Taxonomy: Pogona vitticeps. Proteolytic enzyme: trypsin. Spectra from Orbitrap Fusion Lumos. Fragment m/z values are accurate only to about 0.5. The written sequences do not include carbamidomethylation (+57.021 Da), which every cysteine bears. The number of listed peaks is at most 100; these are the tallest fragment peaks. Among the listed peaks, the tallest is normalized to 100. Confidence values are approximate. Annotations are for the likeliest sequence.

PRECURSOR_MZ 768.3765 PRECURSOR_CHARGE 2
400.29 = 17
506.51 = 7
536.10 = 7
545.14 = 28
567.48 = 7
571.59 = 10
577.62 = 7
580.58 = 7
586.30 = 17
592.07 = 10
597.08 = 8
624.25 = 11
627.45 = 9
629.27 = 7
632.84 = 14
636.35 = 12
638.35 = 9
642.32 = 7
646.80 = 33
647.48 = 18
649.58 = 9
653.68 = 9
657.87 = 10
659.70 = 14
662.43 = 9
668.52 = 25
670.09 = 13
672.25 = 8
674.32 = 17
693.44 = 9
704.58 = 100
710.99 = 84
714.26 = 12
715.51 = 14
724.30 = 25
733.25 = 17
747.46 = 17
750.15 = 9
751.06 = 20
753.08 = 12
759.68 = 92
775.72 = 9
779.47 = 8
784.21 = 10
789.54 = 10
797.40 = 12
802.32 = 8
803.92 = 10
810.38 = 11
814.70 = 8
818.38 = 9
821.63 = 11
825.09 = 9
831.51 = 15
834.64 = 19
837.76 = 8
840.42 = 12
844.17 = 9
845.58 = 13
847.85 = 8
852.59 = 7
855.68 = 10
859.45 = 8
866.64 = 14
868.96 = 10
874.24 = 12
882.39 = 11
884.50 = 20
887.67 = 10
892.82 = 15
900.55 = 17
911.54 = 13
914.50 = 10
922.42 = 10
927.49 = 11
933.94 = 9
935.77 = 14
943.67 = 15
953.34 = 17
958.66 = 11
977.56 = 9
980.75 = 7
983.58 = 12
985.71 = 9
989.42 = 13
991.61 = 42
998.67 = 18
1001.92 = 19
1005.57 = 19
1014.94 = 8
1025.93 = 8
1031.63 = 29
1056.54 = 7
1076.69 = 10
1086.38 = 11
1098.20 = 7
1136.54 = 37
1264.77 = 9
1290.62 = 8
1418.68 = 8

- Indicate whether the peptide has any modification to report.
  Nope.

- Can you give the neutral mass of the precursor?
  From (m/z − 1.00728) × 2 we get 1534.738 Da.

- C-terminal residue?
  That is lysine (K).

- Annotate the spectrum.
  400.29,y3+
662.43,y5+
991.61,y8+
1264.77,y11+
632.84,y11++
710.99,y12++
674.32,b6+
1136.54,b10+
646.80,b11++
759.68,p-H2O++

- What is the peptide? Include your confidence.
  DRTGDETVFDRPK, secure

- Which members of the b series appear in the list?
  b6, b10 and b11.